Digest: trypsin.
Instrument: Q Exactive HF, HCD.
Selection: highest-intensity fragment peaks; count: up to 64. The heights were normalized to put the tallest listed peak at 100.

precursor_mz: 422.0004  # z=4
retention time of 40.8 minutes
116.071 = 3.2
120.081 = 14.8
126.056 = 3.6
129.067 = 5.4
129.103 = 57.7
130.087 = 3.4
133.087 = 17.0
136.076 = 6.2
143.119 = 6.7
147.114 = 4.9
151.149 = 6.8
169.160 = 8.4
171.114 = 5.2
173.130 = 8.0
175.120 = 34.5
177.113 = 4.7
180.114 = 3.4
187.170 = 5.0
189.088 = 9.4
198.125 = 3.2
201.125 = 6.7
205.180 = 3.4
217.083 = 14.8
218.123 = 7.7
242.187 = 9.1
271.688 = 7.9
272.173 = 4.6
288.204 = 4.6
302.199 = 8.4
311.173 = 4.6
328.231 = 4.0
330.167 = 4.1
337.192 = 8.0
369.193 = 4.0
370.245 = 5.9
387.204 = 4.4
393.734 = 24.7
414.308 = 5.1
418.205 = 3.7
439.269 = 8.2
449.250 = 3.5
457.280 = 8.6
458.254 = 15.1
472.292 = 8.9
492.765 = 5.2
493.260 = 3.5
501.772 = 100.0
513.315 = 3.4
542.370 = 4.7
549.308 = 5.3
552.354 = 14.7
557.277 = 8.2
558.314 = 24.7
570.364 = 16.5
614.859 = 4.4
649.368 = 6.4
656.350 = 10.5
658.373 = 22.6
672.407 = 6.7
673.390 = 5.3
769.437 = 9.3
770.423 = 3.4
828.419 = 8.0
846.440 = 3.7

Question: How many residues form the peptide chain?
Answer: Length: 15 residues.

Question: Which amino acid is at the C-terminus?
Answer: Arginine, symbol R.

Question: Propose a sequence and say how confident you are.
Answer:
- GALKSILSELVRQDR [firm]

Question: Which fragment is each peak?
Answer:
m/z 129.067: b2
m/z 173.130: int. SI-CO
m/z 175.120: y1
m/z 177.113: b4-NH3^2
m/z 189.088: int. SE-CO
m/z 201.125: int. SI
m/z 217.083: int. SE
m/z 242.187: int. LK
m/z 330.167: int. LSE
m/z 337.192: y5^2
m/z 370.245: b4
m/z 393.734: y6^2
m/z 418.205: y3
m/z 439.269: b5-H2O
m/z 449.250: y7-H2O^2
m/z 457.280: b5
m/z 458.254: y7^2
m/z 492.765: y8-H2O^2
m/z 493.260: y8-NH3^2
m/z 501.772: y8^2
m/z 542.370: a6
m/z 549.308: y9-H2O^2
m/z 552.354: b6-H2O
m/z 557.277: y4-NH3
m/z 558.314: y9^2
m/z 570.364: b6
m/z 614.859: y10^2
m/z 649.368: y11-H2O^2
m/z 656.350: y5-NH3
m/z 658.373: y11^2
m/z 769.437: y6-NH3

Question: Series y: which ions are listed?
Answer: y1, y3, y5, y6, y7, y8, y9, y10 and y11.

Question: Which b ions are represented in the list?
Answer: b2, b4, b5 and b6.